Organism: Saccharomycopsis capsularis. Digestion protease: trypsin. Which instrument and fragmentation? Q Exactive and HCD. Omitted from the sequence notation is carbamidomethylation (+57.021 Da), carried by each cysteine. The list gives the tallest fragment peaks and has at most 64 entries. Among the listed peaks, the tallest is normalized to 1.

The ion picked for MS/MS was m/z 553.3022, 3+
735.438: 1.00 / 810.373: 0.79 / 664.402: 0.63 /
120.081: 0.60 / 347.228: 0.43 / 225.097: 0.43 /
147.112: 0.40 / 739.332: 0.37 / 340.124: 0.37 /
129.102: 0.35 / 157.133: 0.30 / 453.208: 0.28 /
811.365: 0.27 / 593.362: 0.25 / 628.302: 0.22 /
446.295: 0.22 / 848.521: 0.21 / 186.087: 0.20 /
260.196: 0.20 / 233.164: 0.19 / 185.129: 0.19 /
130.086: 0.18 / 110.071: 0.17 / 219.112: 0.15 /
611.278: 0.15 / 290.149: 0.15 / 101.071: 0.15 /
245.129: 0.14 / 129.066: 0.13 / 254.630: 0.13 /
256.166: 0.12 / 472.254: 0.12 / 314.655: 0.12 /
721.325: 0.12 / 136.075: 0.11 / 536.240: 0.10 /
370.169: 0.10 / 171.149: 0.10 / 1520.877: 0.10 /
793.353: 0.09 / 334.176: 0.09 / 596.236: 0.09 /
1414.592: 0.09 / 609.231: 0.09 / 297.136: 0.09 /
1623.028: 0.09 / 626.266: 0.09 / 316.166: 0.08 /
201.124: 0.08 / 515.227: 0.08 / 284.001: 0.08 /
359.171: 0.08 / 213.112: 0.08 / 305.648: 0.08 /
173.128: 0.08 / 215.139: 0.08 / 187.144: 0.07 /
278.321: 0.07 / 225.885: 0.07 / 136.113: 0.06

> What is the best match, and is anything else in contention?
1. SHDLTGQAIASFVALK (secure)

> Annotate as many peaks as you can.
101.071 (Imm-Q), 110.071 (Imm-H), 120.081 (Imm-F), 129.102 (y1-H2O), 130.086 (y1-NH3), 147.112 (y1), 157.133 (int(AI-CO)), 185.129 (int(AI)), 186.087 (int(GQ)), 187.144 (int(LT-CO)), 215.139 (int(LT)), 225.097 (b2), 256.166 (int(AIA)), 260.196 (y2), 297.136 (b6-H2O^2+), 316.166 (int(SFV-H2O)), 334.176 (int(SFV)), 340.124 (b3), 370.169 (b7^2+), 453.208 (b4), 536.240 (b5-H2O), 611.278 (b6), 664.402 (y6), 721.325 (b7-H2O), 735.438 (y7), 739.332 (b7), 810.373 (b8), 848.521 (y8)

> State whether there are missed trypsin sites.
There are none.

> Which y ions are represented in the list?
y1, y2, y6, y7 and y8.

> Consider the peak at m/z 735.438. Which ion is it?
m/z 735.438 is due to y7, that is, the last 7 residues (ASFVALK), charge 1+.